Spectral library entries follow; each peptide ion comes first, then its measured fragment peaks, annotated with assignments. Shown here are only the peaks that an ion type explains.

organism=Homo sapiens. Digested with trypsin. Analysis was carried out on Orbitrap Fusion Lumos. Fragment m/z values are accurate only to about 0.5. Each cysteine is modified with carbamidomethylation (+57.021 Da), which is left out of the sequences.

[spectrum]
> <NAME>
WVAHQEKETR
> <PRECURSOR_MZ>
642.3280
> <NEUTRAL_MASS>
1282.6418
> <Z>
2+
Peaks
(999.60 26) = y8 isotope,
(998.59 45) = y8,
(927.50 30) = y7,
(790.48 27) = y6,
(633.78 80) = precursor-18^2+,
(533.58 34) = y4,
(499.91 100) = y8^2+,
(464.26 46) = y7^2+,
(286.23 40) = b2,
(276.27 28) = y2,
(258.15 28) = a2 or y2-18,
(175.18 20) = y1
How sure: 99%

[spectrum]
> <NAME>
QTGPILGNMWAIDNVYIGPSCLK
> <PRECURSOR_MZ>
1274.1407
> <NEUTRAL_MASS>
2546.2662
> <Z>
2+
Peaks
(1450.77 11) = y13 isotope,
(1449.65 18) = y13,
(1379.74 12) = b13-18,
(1378.74 11) = y12,
(1247.73 10) = y11-18,
(1152.45 13) = b11-17,
(1150.45 20) = y10,
(1098.41 12) = b10,
(1081.35 13) = b10-17,
(1080.42 11) = b10-18,
(1036.42 10) = y9,
(938.58 24) = y8 isotope,
(937.44 31) = y8,
(896.39 11) = b9-17 isotope,
(895.40 24) = b9-17,
(775.45 14) = y7 isotope,
(774.47 22) = y7,
(764.48 13) = b8-17,
(662.31 16) = y6 isotope,
(661.33 100) = y6,
(650.29 14) = b7-17,
(610.35 9) = b6,
(604.19 20) = y5,
(593.36 13) = b6-17,
(480.21 24) = b5-17,
(420.34 11) = y3,
(366.08 58) = b4-18,
(136.01 10) = Imm-Y
How sure: 99%

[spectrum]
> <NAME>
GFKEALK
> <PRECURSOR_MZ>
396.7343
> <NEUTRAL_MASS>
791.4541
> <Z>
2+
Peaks
(588.35 26) = y5,
(533.27 9) = b5,
(462.21 8) = b4,
(460.27 16) = y4,
(333.17 16) = b3,
(331.23 10) = y3,
(315.26 10) = b3-18,
(260.14 9) = y2,
(242.19 8) = y2-18,
(187.16 13) = b2-18,
(177.11 44) = a2,
(147.01 39) = y1,
(129.11 100) = y1-18,
(120.14 56) = Imm-F
How sure: 98%

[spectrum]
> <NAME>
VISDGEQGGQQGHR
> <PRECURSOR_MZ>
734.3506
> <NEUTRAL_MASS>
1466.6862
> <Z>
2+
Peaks
(1256.53 45) = y12 isotope,
(1255.52 91) = y12,
(1169.47 16) = y11 isotope,
(1168.55 30) = y11,
(1054.50 23) = y10 isotope,
(1053.48 27) = y10,
(868.47 16) = y8 isotope,
(867.44 60) = y8,
(740.27 27) = y7 isotope,
(739.27 73) = y7,
(726.14 43) = precursor-17^2+,
(725.12 32) = precursor-18^2+,
(682.26 19) = y6,
(628.43 100) = y12^2+,
(584.65 21) = y11^2+,
(527.27 47) = y10^2+,
(369.20 21) = y3,
(213.12 47) = b2,
(185.21 71) = a2,
(175.07 20) = y1
How sure: 99%